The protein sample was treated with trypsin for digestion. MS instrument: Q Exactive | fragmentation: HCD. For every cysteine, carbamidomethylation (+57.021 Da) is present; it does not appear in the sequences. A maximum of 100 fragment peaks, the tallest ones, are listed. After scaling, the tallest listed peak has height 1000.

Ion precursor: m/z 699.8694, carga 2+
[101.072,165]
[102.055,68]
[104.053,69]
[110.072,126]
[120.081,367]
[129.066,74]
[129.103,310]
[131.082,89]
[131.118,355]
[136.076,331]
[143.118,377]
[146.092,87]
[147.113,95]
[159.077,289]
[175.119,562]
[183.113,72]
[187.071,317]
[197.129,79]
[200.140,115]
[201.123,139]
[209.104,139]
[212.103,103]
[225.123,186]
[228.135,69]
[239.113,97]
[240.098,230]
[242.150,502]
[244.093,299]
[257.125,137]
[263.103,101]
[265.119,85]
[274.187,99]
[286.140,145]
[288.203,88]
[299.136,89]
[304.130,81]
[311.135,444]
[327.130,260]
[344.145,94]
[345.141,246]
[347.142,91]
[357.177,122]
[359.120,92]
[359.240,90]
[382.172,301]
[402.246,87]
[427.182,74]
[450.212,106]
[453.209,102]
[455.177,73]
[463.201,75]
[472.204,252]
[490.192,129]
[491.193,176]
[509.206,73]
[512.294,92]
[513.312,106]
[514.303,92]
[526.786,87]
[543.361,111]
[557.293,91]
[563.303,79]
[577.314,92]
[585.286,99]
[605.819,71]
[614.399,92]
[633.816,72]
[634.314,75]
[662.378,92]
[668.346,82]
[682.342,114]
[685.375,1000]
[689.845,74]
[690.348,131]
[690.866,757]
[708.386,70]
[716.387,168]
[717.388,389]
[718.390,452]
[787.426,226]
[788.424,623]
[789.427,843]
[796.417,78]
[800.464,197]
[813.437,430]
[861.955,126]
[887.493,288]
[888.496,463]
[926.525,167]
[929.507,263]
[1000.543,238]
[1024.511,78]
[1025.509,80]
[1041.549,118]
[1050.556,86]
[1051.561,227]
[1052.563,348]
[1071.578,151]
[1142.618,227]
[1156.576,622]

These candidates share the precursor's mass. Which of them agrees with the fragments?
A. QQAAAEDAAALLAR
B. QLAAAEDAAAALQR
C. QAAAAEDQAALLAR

Candidate A: QQAAAEDAAALLAR. The counts of b and y ions that match are 10 for A, 2 for B and 4 for C.

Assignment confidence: 99%
Fragment matches: 101.072 -> a1 | 102.055 -> E immonium | 175.119 -> y1 | 239.113 -> b2-H2O | 240.098 -> b2-NH3 | 257.125 -> b2 | 311.135 -> b3-NH3 | 359.240 -> y3 | 382.172 -> b4-NH3 | 453.209 -> b5-NH3 | 543.361 -> y5 | 563.303 -> y12-NH3++ | 614.399 -> y6 | 690.866 -> prec-H2O++ | 800.464 -> y8 | 929.507 -> y9 | 1000.543 -> y10 | 1071.578 -> y11 | 1142.618 -> y12